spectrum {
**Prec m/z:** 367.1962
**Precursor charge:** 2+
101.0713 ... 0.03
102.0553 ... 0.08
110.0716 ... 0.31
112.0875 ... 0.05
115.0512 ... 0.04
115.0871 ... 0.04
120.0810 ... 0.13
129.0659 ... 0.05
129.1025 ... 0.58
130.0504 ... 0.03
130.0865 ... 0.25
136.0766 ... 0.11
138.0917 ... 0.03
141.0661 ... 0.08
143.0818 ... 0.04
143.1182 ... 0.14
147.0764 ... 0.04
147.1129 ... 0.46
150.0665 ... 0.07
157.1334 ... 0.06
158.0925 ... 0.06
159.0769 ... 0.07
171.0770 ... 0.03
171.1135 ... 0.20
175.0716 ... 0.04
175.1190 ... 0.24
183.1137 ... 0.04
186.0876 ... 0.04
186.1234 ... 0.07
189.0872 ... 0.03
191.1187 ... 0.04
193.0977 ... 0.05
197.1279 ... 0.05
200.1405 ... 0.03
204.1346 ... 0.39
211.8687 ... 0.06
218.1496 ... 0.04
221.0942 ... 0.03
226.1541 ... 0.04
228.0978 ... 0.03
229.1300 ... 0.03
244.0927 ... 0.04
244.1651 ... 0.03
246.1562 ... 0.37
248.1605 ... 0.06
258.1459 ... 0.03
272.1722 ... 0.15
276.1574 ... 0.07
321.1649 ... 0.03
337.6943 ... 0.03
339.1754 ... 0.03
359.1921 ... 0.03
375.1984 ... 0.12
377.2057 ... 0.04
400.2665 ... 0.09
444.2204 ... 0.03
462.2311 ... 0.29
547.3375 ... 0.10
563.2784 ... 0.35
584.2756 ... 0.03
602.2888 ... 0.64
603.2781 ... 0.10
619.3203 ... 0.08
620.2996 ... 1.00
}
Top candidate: LGTSEAR (near certain, 99%)
Chemical formula: C29H52N10O12
Protein match: DNA topoisomerase 4 subunit B (parE, Q59192)
Organism: Bacillus subtilis
Neutral mass: 732.378 Da
Assignments:
620.2996	y6
602.2888	y6-H2O
246.1562	y2
563.2784	y5
462.2311	y4
175.1190	y1
171.1135	b2
143.1182	a2
375.1984	y3
603.2781	y6-NH3
141.0661	internal-GT-H2O
102.0553	imm E
159.0769	internal-GT
158.0925	y1-NH3
112.0875	imm R-NH3
189.0872	internal-TS
171.0770	internal-TS-H2O
244.1651	a3
229.1300	y2-NH3
359.1921	b4
444.2204	y4-H2O

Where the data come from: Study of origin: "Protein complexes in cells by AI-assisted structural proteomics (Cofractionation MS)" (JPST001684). Species of origin: Bacillus subtilis subsp. subtilis str. 168. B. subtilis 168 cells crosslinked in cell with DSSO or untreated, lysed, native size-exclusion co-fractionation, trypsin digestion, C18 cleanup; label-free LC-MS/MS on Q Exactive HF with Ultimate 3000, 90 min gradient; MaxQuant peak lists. Conditions of this sample: strain: 168. Proteins were cut into peptides with trypsin.